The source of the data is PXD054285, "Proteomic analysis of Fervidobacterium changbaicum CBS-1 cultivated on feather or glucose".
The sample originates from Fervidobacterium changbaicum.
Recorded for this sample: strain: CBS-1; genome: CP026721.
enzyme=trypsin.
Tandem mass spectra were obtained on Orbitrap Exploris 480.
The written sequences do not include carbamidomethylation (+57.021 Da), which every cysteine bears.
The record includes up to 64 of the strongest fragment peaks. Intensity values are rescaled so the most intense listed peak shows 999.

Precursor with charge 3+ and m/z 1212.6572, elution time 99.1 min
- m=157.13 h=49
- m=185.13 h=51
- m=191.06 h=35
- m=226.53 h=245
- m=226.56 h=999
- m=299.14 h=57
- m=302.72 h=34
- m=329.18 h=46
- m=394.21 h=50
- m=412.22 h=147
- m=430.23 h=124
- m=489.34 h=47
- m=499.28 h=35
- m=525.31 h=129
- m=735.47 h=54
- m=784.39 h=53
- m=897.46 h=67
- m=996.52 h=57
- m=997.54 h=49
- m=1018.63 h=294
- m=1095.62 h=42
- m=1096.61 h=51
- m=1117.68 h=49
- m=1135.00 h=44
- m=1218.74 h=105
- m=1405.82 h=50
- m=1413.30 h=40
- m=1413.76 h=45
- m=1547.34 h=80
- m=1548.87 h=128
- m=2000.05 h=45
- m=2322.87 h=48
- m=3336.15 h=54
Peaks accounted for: 489.34: y4, 735.47: y6, 1018.63: y9, 1117.68: y10, 1218.74: y11, 1548.87: y14, 1547.34: y30^2+, 185.13: b2, 329.18: b4, 430.23: b5, 997.54: b12, 412.22: b5-18, 525.31: b6-18, 157.13: a2
Proposed peptide: ALSGTLPTAGGATLDIVVTDAYGSWTVPSVFVTLKK
Confidence in the match: good
PTMs: none | Precursor error: -0.0 ppm | Share of listed intensity explained: 40% | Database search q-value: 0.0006 | From protein: Peptidase S8 (CBS1_04240, A0ABX5QRB4) | Protein positions: 458-493 | Observed mass: 3634.950 Da | Residues whose order the peaks leave open: A1-L2, S3-G4, P7-A12, T13-Y22, G23-W25, P28-V30, F31-V32, T33-K36